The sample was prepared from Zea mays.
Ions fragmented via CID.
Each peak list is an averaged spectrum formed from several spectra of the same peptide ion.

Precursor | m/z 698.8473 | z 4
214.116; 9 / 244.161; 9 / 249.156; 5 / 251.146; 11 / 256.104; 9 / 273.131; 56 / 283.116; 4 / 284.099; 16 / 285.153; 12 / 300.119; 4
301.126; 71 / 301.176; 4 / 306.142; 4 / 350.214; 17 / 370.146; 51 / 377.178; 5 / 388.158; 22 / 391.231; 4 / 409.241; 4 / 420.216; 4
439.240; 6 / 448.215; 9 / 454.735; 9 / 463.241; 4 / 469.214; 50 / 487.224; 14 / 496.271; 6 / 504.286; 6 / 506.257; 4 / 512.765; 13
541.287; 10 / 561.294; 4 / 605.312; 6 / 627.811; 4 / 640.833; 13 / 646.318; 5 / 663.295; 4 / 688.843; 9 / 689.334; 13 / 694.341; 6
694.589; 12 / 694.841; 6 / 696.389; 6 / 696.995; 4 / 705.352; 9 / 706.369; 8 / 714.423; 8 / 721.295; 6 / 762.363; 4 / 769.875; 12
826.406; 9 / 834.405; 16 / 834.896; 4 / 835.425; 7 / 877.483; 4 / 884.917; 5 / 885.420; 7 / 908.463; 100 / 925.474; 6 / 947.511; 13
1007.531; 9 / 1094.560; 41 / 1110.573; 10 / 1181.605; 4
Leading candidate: IHVPGPLYM(ox)TEEEAQGVVSSGHSVPR
How sure: 0.99
Mods: oxidation on M9
Calculated mass: 2791.3599 Da
Matched intensity: 40%
Cleavages seen: 16 of 25
Fragment matches: 826.406 y8; 925.474 y9; 463.241 y9++; 541.287 y11++; 605.312 y12++; 640.833 y13++; 705.352 y14++; 769.875 y15++; 834.405 y16++; 251.146 b2; 350.214 b3; 504.286 b5; 301.176 b6++; 714.423 b7; 877.483 b8; 439.240 b8++; 512.765 b9++; 627.811 b11++; 884.917 b16++; 908.463 y9-NH3; 454.735 y9-NH3++; 1007.531 y10-NH3; 694.341 parent-H2O++++; 694.589 parent-NH3++++; 285.153 int. QGV; 694.841 parent-NH3++++ isotope; 834.896 y16++ isotope; 885.420 b16++ isotope